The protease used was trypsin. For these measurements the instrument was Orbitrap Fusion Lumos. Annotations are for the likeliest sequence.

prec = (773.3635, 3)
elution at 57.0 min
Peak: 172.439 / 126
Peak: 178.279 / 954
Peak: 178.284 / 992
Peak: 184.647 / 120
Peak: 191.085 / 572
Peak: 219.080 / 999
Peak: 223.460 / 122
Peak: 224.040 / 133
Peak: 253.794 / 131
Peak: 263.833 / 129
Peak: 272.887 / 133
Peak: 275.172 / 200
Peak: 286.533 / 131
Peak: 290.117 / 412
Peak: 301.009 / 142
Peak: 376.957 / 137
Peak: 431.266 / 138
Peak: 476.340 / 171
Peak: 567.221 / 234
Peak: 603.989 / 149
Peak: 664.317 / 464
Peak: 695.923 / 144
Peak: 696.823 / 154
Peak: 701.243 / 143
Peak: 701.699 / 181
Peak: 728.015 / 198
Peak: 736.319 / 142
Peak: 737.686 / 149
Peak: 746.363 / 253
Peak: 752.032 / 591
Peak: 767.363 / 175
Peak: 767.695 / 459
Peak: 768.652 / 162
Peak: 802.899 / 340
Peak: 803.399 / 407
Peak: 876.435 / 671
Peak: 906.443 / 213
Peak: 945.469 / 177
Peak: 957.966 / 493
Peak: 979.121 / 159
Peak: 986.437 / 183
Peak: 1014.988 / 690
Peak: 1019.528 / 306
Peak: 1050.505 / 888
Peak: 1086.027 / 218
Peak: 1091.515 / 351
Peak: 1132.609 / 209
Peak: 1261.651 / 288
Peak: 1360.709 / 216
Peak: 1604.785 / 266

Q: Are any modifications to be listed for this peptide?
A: Yes. On the peptide: oxidation on M1.

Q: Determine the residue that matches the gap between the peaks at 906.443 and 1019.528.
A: That is a gap of 113.085, so it matches leucine or isoleucine (L/I) (residue mass 113.084).

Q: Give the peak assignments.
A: y2 +QK (275.17); y5 +HHD (664.32); y7 +EL (906.44); y8 +I (1019.53); y9 +I (1132.61); y10 +E (1261.65); y13 +EDV (1604.79); y13 2+ (802.90); y14 2+ +F (876.44); y15 2+ +Y (957.97); y16 2+ +N (1014.99); y17 2+ +A (1050.51); y18 2+ +A (1086.03); b2 +M(+15.99)A (219.08); b3 +A (290.12); b5 +NY (567.22); a2 (191.09); precursor-CH4SO 3+ (752.03); precursor-H2O 3+ (767.36); precursor-NH3 3+ (767.70); y13 2+ iso1 (803.40)

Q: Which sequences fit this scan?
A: M(+15.99)AANYFEDVEIIELHHDQK
Probability correct: 99%
Next best: none found

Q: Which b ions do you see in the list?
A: b2, b3 and b5.